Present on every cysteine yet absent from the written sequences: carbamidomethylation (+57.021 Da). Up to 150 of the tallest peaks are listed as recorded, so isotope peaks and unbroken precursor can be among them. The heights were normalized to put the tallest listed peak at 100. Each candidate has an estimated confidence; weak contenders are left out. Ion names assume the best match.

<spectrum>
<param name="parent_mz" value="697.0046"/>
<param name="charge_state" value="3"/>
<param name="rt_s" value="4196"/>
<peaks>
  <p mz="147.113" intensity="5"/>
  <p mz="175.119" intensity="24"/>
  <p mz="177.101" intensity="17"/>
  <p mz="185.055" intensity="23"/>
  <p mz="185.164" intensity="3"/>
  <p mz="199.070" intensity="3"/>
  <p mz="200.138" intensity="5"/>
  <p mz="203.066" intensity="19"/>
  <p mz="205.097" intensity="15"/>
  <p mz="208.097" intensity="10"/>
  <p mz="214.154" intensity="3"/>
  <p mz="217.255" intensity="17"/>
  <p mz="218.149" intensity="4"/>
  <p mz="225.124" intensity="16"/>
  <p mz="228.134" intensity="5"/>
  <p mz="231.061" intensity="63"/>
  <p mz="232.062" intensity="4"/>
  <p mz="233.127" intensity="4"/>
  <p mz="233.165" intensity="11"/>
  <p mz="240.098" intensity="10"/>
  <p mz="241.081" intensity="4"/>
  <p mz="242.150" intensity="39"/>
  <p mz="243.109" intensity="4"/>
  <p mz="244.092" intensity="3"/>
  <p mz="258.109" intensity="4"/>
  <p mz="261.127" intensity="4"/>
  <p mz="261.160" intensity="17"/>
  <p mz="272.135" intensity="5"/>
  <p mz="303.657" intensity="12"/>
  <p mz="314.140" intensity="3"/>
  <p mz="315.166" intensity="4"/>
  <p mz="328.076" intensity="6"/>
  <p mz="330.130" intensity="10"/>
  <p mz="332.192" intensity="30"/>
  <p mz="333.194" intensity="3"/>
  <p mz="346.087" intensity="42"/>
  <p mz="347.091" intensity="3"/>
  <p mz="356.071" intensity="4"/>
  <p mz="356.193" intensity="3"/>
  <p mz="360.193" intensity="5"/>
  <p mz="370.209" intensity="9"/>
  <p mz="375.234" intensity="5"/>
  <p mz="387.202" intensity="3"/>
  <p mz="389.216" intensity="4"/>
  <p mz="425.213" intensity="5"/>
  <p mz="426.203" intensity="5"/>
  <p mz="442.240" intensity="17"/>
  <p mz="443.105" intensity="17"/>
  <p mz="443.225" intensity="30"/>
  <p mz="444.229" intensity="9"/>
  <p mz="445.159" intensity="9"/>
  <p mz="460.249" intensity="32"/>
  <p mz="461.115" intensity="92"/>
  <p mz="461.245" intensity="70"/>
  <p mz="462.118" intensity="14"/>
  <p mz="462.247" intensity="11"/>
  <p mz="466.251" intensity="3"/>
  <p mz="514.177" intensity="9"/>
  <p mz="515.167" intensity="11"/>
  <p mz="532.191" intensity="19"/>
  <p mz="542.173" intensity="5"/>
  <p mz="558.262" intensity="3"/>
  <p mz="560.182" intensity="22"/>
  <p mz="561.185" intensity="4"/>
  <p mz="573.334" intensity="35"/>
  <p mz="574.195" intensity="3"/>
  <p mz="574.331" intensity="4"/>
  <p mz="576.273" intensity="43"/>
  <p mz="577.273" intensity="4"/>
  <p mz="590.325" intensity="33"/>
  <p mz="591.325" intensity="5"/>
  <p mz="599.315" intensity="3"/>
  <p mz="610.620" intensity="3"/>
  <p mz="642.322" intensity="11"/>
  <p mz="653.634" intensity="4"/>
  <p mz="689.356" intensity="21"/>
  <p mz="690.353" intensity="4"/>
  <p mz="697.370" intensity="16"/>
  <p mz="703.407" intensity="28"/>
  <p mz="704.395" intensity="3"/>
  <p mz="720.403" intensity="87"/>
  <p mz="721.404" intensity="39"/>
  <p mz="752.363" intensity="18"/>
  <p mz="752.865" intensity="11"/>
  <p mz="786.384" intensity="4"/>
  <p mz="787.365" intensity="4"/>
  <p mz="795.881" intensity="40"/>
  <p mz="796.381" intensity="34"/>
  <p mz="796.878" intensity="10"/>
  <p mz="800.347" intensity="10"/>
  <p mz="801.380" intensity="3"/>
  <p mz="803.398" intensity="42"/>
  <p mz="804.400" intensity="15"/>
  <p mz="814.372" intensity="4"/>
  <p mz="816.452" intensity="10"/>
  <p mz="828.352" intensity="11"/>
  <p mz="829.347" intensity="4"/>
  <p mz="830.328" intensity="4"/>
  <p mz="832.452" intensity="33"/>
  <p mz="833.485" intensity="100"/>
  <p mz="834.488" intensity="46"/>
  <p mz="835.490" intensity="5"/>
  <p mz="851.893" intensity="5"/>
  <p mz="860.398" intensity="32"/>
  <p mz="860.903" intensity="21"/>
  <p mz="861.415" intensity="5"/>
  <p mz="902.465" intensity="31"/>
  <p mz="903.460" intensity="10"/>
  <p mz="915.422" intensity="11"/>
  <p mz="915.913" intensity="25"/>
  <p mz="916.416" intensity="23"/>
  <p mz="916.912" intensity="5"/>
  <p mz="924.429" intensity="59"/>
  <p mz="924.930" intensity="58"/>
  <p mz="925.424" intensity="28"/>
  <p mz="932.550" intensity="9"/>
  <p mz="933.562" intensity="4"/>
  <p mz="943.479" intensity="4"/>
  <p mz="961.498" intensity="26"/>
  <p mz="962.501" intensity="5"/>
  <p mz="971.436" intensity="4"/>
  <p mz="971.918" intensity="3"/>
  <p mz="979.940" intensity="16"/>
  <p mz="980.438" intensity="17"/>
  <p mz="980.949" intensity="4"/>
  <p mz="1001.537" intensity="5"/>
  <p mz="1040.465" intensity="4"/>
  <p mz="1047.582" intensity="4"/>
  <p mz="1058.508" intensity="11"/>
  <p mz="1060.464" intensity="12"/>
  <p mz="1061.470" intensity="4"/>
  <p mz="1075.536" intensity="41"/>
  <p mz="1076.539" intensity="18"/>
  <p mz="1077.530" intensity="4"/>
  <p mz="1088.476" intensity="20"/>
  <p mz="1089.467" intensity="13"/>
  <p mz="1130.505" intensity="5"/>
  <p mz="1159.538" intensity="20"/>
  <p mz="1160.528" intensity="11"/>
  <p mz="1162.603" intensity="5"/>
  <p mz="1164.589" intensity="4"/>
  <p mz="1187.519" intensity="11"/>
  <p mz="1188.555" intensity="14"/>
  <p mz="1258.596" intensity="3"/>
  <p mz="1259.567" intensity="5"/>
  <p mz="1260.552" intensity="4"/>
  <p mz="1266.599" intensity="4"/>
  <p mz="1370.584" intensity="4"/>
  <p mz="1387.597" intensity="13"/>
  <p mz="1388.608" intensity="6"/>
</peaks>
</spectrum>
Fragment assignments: nothing assigned
Putative peptide: no peptide assigned

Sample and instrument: The sample derives from Streptococcus mutans serotype C. Sample conditions: material: cytoplasmic membrane; medium: Terleckyj defined medium; genotype: wild type. The proteins had been digested by trypsin. Data acquired on Q Exactive HF.